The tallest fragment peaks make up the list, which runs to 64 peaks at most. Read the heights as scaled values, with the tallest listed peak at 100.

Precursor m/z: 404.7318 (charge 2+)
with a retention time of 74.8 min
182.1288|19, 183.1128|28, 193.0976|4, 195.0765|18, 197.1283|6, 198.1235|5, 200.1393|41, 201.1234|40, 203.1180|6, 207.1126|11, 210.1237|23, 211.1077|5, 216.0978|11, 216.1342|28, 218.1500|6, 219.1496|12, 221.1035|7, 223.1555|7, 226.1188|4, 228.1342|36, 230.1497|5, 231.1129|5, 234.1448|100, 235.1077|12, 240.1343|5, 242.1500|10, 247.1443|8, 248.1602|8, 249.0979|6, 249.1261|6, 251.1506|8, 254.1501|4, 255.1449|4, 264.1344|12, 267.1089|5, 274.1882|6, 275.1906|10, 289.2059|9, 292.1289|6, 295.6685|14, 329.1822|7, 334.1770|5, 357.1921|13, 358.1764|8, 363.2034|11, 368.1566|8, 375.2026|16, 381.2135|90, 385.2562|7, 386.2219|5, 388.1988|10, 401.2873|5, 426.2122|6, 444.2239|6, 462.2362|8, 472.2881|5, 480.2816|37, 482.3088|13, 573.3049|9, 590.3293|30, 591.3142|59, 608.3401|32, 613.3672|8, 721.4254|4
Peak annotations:
234.1448  y2
381.2135  y3
480.2816  y4
608.3401  y5
721.4254  y6
201.1234  b2
329.1822  b3
216.1342  y2-H2O
363.2034  y3-H2O
590.3293  y5-H2O
591.3142  y5-NH3
295.6685  y5-H2O(2+)
183.1128  b2-H2O
200.1393  int QV-CO
207.1126  int FS-CO
219.1496  int VF-CO
228.1342  int QV
235.1077  int FS
242.1500  int LQ
247.1443  int VF
334.1770  int VFS
375.2026  int QVF
462.2362  int QVFS
Sequence: SLQVFSK
Estimated probability: 0.99
Calculated mass: 807.4491 Da | Precursor error: -0.0 ppm | Share of listed intensity explained: 66% | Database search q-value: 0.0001 | From protein: Histidinol-phosphatase (imp, Q8KCJ1) | Protein positions: 29-35 | Taxon: Chlorobaculum tepidum | Precursor neutral mass: 807.449 Da | Order not fixed by the main ion series: S6-K7

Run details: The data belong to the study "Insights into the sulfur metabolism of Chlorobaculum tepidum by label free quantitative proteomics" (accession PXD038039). Organism: Chlorobaculum tepidum TLS. Sample details: material: whole cell lysate; time: 20 hours post incubation. Proteolytic enzyme: trypsin. The fragmentation method was HCD.